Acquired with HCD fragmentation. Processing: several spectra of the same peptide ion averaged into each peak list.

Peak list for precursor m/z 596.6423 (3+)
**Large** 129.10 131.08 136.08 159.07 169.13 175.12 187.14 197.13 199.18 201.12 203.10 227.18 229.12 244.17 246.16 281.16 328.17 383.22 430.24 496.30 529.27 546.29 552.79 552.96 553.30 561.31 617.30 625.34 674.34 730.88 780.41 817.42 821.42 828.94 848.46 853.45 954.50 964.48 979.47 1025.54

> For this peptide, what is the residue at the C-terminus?
Arginine [R].

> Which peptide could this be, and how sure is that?
1. MPVLGADREWHAIHR [99%]

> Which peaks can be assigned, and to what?
175.12,y1
496.30,y4
552.79,y8^2
674.34,y11^2
730.88,y12^2
780.41,y13^2
828.94,y14^2
552.96,y14^3
328.17,b3
553.30,int(PVLGAD)